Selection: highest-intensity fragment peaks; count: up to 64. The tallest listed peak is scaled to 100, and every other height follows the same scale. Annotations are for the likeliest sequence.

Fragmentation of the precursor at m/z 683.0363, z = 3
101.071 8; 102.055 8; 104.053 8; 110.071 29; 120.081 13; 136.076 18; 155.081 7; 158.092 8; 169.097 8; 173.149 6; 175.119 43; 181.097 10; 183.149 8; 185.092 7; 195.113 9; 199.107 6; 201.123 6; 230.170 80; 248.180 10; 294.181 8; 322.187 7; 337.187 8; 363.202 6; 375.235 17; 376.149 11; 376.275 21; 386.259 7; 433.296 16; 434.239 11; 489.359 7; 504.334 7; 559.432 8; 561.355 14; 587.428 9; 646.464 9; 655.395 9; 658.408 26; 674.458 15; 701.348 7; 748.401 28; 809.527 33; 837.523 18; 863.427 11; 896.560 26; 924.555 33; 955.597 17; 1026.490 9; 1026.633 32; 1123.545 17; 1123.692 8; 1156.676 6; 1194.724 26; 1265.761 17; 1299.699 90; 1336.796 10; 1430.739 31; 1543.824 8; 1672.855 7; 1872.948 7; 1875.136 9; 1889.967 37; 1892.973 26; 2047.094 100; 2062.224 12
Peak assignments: y1 (175.12), y3 (375.24), y6 (748.40), y7 (863.43), y8 (1026.49), y9 (1123.55), b1 (587.43), b2 (674.46), b3 (837.52), b4 (924.56), b7 (1299.70), b8 (1430.74), b9 (1543.82), b10 (1672.86), y1-NH3 (158.09), a1 (559.43), a2 (646.46), a3 (809.53), a4 (896.56), prec (2047.09), internal PYD (376.15), imm(E) (102.06), imm(M) (104.05), imm(Y) (136.08), intact tag (230.17)
Possible identities:
1. (+229.16)-K(+229.16)SYSPYDMLESIR	confident, 99%
Modifications: a TMT 6/10/11-plex tag on the N-terminus and a TMT 6/10/11-plex tag on K1; Theoretical neutral mass: 2046.0862 Da; Mass error: +0.4 ppm; Bonds covered: 11 of 12; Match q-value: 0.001; Measured neutral mass: 2046.087 Da; Residues whose order the peaks leave open: S11-I12

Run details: Species: Homo sapiens. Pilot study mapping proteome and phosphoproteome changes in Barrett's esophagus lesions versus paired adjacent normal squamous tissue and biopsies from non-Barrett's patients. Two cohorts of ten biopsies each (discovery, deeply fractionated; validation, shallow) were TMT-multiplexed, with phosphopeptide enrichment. Sample conditions: material: esophageal biopsy; multiplexed: Barrett's esophagus, paired adjacent normal and non-Barrett's control biopsies. Digestion protease: trypsin. Instrument | Q Exactive HF-X. The software merged each recognised isotope cluster into one peak at charge 1.